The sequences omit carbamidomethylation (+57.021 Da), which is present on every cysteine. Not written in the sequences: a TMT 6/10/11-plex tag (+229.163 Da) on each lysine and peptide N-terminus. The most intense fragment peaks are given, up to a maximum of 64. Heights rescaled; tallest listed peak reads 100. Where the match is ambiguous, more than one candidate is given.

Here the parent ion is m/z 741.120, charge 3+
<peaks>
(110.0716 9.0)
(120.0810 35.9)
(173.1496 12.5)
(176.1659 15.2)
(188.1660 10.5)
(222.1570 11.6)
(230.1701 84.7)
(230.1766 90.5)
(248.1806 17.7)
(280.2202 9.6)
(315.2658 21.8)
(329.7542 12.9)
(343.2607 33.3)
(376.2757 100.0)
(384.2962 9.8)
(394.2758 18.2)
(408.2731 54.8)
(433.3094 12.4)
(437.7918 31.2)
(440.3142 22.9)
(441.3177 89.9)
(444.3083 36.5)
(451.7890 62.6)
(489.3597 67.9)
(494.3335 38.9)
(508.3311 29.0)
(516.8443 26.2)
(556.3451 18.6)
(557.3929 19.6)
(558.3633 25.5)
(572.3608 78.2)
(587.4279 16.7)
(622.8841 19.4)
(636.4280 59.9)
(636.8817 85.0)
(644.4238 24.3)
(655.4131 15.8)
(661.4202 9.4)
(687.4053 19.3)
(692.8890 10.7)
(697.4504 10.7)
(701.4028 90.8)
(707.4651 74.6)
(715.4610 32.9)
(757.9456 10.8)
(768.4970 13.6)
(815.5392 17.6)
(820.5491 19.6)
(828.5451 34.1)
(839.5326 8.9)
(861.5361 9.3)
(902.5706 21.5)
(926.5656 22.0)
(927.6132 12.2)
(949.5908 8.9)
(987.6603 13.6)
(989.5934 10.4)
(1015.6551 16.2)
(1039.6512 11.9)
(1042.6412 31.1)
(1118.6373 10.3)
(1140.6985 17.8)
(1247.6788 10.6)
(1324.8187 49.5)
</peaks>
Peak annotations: 120.0810: imm(F), 230.1701: tag ion, 376.2757: y1+, 408.2731: b3++, 451.7890: b4++, 489.3597: y2+, 508.3311: b5++, 572.3608: b6++, 587.4279: b1+, 636.4280: y3+, 636.8817: b7++, 692.8890: b8-NH3++, 701.4028: b8++, 707.4651: y4+, 757.9456: b9++, 815.5392: b3+, 820.5491: y5+, 902.5706: b4+, 949.5908: y6+, 987.6603: a5+, 1015.6551: b5+
Interpretation: KVESLQEEIAFLK
P(correct): 99%
Mods: only the fixed ones
Elemental formula: C94[13C]12H176N19[15N]3O28
Calculated monoisotopic mass: 2220.3338 Da
Share of listed intensity explained: 50%
Cleavages seen: 11 of 12
Neutral mass: 2220.338 Da

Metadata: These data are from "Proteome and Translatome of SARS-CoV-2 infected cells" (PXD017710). The sample under study is from Homo sapiens. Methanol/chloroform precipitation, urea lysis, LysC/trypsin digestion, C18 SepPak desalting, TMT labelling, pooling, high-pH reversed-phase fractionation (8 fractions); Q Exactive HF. The digestion used trypsin. Which instrument and fragmentation? Q Exactive HF and HCD.